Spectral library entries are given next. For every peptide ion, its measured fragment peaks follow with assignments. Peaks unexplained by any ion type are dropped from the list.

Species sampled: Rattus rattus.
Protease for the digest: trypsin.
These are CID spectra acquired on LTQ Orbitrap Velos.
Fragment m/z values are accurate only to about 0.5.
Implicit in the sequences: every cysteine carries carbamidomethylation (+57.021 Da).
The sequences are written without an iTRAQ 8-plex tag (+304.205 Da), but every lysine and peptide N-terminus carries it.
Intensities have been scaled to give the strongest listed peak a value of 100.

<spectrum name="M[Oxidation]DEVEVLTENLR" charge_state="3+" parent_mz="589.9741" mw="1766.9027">
<Mz>288.28 364.39 373.39 398.34 402.36 414.00 452.32 462.86 478.46 512.26 531.32 532.30 610.50 615.48 619.52 632.39 633.40 675.07 696.40 697.39 727.49 728.52 745.53 746.50 795.44 796.55 797.71 844.57 924.51 925.51 955.58 973.64 1023.56 1024.55</Mz>
<i>4 6 5 9 17 12 12 22 4 64 43 9 11 5 36 100 24 13 22 4 19 7 37 9 19 6 14 9 59 17 7 4 42 13</i>
<ion>"y2" "y6-H2O++" "y6++" "b4++" "y3" "y7-H2O++" "b1" "b5++" "y8-H2O++" "b6++" "y4" "y4 M+1" "b8-H2O++" "y5-NH3" "b8++" "y5" "y5 M+1" "b9-H2O++" "b3" "b3 M+1" "y6-H2O" "y6-H2O M+1" "y6" "y6 M+1" "b4" "b4 M+1" "b11++" "y7" "b5" "b5 M+1" "y8-H2O" "y8" "b6" "b6 M+1"</ion>
</spectrum>
Conf.: very strong, 99%